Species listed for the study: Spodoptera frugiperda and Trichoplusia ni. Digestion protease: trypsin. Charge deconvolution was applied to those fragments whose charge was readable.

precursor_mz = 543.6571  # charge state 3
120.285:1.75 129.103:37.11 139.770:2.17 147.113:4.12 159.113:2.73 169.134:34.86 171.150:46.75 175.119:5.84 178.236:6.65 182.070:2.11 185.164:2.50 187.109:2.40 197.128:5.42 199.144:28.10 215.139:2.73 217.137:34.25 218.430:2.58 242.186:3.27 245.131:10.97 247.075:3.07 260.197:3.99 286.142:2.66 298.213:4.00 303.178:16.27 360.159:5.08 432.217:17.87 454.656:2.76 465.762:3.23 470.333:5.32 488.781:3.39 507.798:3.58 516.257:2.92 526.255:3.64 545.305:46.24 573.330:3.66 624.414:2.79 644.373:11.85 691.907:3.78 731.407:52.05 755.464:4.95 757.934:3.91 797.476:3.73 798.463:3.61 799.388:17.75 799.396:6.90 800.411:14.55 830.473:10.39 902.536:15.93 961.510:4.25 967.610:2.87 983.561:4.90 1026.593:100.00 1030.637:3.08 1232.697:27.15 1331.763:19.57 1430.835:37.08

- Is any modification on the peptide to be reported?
  No reportable modification.

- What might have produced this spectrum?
  VVVVSDKFDGLPLIK, probability 99%

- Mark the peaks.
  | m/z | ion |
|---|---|
| 129.103 | y1-H2O |
| 147.113 | y1 |
| 171.150 | a2 |
| 199.144 | b2 |
| 242.186 | y2-H2O |
| 260.197 | y2 |
| 286.142 | int(DGL) |
| 298.213 | b3 |
| 470.333 | y4 |
| 573.330 | y10 2+ |
| 755.464 | y7 |
| 902.536 | y8 |
| 1030.637 | y9 |
| 1232.697 | y11 |
| 1331.763 | y12 |
| 1430.835 | y13 |

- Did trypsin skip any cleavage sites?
  No cut occurred after K7, so the count is 1.